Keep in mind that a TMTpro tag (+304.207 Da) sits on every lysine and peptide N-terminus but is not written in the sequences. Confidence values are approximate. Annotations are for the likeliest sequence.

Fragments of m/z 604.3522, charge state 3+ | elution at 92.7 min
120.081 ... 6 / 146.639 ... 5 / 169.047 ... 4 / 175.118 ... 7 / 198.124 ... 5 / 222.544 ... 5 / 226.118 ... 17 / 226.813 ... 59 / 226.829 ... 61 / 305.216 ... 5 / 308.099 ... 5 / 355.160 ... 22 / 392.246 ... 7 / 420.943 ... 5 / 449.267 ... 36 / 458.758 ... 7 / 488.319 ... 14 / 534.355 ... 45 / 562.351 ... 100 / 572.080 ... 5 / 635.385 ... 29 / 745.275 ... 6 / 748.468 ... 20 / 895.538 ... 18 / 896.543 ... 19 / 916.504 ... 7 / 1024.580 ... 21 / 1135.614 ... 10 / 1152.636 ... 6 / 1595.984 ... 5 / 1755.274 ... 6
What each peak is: 120.08 [F immonium]; 175.12 [y1]; 198.12 [internal PQ-CO]; 226.12 [internal PQ]; 305.22 [whole tag]; 355.16 [internal PQE]; 392.25 [b1]; 449.27 [b2]; 488.32 [y4]; 534.36 [a3]; 562.35 [b3]; 635.39 [y5]; 748.47 [y6]; 895.54 [y7]; 896.54 [y7 M+1]; 916.50 [b6]; 1024.58 [y8]; 1135.61 [y9-NH3]; 1152.64 [y9]
Rank 1: SGIPQEFIFSIIR (99%)
Matched intensity: 70%; Bonds covered: 10 of 12; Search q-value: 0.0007; Source protein: Soluble lytic murein transglycosylase (Bd1285, Q6MNH0); Protein positions: 594-606; Protein's organism: Bdellovibrio bacteriovorus; Observed mass: 1810.035 Da; Residues whose order the peaks leave open: S10-I12

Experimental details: The specimen is from Bdellovibrio bacteriovorus HD100. Peptides were generated by digestion with trypsin. MS instrument: Orbitrap Fusion Lumos.